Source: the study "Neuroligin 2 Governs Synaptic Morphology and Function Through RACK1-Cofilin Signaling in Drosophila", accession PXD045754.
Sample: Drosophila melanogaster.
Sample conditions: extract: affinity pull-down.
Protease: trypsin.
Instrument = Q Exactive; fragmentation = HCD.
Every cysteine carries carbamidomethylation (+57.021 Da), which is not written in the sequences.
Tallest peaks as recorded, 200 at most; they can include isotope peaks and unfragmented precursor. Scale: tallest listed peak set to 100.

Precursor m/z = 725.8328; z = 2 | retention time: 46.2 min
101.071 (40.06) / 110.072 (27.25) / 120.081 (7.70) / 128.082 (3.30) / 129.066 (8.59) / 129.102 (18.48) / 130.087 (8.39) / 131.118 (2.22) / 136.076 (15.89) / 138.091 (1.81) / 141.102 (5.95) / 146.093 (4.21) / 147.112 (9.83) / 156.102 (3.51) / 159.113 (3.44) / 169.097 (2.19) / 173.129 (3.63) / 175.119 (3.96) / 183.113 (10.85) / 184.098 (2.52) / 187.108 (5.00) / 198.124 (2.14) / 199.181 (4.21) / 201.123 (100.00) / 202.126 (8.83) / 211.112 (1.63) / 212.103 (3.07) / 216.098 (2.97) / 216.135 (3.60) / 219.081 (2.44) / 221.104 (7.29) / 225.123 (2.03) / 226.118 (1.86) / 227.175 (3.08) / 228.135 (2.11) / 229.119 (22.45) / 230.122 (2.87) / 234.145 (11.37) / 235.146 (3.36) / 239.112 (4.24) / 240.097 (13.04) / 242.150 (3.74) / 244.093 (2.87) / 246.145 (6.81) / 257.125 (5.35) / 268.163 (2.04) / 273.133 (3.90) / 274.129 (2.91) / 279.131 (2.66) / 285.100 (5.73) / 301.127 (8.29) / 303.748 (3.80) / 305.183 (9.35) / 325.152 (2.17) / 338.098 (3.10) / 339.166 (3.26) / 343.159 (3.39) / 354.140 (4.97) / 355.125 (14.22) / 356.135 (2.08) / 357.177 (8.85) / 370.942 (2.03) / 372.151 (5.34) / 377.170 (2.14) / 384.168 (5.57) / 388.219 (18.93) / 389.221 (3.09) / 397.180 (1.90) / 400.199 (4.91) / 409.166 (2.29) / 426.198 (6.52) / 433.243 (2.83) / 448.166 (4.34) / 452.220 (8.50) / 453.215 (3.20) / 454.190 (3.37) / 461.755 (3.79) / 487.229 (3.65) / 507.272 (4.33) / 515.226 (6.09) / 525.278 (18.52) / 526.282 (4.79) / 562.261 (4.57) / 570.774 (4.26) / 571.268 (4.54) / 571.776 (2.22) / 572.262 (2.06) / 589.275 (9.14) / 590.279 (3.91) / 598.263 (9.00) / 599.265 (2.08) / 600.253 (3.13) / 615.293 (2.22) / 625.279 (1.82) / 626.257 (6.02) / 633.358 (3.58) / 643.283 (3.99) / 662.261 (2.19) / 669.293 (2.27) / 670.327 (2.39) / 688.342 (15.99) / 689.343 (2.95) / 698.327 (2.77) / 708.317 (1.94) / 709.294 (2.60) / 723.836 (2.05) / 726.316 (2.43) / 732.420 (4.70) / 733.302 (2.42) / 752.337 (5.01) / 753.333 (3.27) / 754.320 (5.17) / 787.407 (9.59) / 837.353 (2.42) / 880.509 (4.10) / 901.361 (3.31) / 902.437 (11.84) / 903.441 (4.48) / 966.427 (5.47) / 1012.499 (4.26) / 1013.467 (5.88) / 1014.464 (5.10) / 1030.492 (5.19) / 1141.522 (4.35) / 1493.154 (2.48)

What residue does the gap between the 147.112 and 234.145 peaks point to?
Between the peaks lies a gap of 87.033, matching serine (S), for which the residue mass is 87.032.

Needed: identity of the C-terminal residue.
Lysine (K).

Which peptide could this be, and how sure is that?
DLQQDVYHM(+15.99)ASK
Assignment confidence: confident, 99%
Other possibilities: none

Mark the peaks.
{"147.11": "y1", "234.15": "y2", "305.18": "y3", "452.22": "y4", "589.28": "y5", "752.34": "y6", "966.43": "y8", "229.12": "b2", "357.18": "b3", "600.25": "b5", "129.10": "y1-H2O", "130.09": "y1-NH3", "216.14": "y2-H2O", "388.22": "y4-CH4SO", "525.28": "y5-CH4SO", "571.27": "y5-H2O", "688.34": "y6-CH4SO", "787.41": "y7-CH4SO", "902.44": "y8-CH4SO", "1030.49": "y9-CH4SO", "339.17": "b3-H2O", "201.12": "a2", "343.16": "QDV internal", "372.15": "QQD internal", "400.20": "VYH internal", "448.17": "YHM(+15.99) internal", "515.23": "DVYH internal", "101.07": "immonium Q", "110.07": "immonium H", "136.08": "immonium Y", "202.13": "a2+i", "230.12": "b2+i", "235.15": "y2+i", "389.22": "y4-CH4SO+i", "526.28": "y5-CH4SO+i", "590.28": "y5+i", "689.34": "y6-CH4SO+i", "903.44": "y8-CH4SO+i"}

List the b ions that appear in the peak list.
b2, b3 and b5.